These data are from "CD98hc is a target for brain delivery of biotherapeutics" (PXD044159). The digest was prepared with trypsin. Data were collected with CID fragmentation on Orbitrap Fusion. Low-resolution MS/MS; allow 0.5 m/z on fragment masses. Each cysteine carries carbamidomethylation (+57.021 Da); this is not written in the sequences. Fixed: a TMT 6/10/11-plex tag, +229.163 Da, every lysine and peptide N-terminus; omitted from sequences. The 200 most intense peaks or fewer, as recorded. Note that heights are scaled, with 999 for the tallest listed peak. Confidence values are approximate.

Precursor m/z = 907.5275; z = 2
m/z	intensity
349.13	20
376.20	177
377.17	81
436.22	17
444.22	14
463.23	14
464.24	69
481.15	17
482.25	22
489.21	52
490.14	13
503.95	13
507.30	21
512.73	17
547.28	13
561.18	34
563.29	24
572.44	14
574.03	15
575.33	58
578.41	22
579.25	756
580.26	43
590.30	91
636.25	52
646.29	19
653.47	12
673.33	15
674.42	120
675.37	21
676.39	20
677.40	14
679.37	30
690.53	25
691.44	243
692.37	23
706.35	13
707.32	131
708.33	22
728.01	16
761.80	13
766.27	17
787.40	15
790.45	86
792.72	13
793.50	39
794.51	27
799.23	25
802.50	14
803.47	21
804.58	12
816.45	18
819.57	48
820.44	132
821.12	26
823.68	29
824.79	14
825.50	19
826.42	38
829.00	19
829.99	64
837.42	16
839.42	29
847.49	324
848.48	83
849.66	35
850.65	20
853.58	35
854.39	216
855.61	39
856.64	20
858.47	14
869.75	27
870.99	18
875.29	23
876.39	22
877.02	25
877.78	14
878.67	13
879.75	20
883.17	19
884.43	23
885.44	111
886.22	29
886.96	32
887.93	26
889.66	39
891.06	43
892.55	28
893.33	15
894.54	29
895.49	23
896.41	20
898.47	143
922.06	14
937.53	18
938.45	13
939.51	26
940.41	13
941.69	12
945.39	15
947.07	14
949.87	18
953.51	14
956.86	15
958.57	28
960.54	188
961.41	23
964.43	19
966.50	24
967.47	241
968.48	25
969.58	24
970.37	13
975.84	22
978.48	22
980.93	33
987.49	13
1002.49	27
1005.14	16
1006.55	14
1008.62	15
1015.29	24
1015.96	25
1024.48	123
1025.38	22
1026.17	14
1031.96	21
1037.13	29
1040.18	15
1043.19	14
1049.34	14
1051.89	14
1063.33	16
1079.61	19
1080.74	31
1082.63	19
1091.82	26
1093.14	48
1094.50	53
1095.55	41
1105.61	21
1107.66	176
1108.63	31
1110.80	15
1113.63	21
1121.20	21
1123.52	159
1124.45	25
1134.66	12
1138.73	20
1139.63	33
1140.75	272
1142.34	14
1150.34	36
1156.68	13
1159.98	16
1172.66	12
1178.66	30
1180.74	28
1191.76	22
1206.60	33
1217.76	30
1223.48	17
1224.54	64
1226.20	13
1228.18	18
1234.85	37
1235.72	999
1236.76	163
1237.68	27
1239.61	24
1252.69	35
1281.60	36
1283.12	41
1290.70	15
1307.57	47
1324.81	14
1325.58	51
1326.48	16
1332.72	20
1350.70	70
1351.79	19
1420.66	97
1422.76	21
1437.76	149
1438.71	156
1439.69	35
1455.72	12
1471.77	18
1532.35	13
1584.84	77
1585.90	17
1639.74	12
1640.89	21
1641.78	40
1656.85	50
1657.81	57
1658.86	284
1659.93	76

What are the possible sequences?
1. FSDGAFLGVTTLK, probability 99%

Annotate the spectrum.
y1 (376.20) | b1 (377.17) | b2 (464.24) | y2 (489.21) | y2 13C (490.14) | b3-H2O (561.18) | b3 (579.25) | b3 13C (580.26) | y3 (590.30) | b4 (636.25) | y4-NH3 (674.42) | y4-NH3 13C (675.37) | a5 (679.37) | y4 (691.44) | y4 13C (692.37) | b5 (707.32) | b5 13C (708.33) | y5 (790.45) | a6 (826.42) | y6 (847.49) | y6 13C (848.48) | b6 (854.39) | p-H2O 2+ (898.47) | a7 (939.51) | y7 (960.54) | y7 13C (961.41) | b7 (967.47) | b7 13C (968.48) | b8 (1024.48) | b8 13C (1025.38) | b9-H2O (1105.61) | y8 (1107.66) | y8 13C (1108.63) | b9 (1123.52) | b9 13C (1124.45) | y9 (1178.66) | b10-H2O (1206.60) | y10-H2O (1217.76) | b10 (1224.54) | y10 (1235.72) | y10 13C (1236.76) | b11-H2O (1307.57) | b11 (1325.58) | b11 13C (1326.48) | y11-H2O (1332.72) | y11 (1350.70) | y11 13C (1351.79) | b12-H2O or y12-NH3 (1420.66) | y12 (1437.76) | b12 (1438.71) | b12 13C (1439.69)

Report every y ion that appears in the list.
y1, y2, y3, y4, y5, y6, y7, y8, y9, y10, y11 and y12.